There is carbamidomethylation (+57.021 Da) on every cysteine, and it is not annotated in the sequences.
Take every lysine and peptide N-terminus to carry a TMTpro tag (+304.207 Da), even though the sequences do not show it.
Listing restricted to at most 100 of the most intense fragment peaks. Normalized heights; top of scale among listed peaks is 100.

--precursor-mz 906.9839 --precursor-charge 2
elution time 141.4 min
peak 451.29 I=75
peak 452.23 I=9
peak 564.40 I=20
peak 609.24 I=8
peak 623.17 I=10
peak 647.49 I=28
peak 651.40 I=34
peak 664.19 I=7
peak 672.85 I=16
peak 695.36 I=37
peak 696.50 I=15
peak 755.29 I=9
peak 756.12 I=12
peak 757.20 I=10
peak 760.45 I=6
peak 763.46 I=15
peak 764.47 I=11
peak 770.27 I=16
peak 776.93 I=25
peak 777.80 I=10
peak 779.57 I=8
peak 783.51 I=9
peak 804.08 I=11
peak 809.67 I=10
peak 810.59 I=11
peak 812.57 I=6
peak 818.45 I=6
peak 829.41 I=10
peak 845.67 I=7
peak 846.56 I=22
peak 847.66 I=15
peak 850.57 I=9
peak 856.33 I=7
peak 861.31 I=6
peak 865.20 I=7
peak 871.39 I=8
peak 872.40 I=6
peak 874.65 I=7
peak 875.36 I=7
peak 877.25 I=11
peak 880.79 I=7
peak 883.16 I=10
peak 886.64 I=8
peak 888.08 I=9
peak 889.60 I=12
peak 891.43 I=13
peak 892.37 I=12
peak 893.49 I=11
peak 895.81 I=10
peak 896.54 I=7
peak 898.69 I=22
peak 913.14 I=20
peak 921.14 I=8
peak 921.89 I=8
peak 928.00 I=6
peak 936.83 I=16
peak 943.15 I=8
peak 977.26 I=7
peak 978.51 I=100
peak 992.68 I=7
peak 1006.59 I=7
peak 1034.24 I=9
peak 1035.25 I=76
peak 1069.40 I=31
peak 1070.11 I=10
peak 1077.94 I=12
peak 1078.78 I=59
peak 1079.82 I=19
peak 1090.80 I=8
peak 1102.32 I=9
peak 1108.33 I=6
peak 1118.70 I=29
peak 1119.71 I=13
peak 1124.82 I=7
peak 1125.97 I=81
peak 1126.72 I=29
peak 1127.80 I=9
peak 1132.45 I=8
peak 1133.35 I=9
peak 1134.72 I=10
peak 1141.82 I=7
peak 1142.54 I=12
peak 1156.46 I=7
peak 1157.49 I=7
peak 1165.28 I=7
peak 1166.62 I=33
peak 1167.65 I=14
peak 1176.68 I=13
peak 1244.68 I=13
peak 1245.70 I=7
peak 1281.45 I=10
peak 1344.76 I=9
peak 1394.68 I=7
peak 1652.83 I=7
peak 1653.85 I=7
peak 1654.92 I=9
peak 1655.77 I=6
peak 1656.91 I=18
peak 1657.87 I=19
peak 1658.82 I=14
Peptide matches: {"NLDLENDILYMR": "90%"}
PTMs: only the fixed ones
Molecular formula: C73[13C]7H130N18[15N]2O25S
Precursor mass error: +6.6 ppm
Cleavages seen: 7 of 11
From protein: Centrosomal protein of 290 kDa (CEP290, O15078)
Species: Homo sapiens
Stretches of unproven order: L2-D3, Y10-R12
Identified fragments: 695.36 [y_5+] | 810.59 [y_6+] | 1166.62 [y_9+] | 1394.68 [y_11+] | 647.49 [b_3+] | 760.45 [b_4+] | 889.60 [b_5+] | 1118.70 [b_7+] | 1344.76 [b_9+] | 451.29 [y_3-H2O+] | 564.40 [y_4-H2O+] | 452.23 [y_3-H2O+ M+1] | 696.50 [y_5+ M+1] | 1119.71 [b_7+ M+1] | 1167.65 [y_9+ M+1]

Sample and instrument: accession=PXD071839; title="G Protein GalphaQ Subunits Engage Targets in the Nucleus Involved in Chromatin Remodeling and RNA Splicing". Sample species: Homo sapiens. Enzyme: trypsin. Mass spectrometer Orbitrap Fusion, fragmentation CID. Low-resolution MS/MS; allow 0.5 m/z on fragment masses.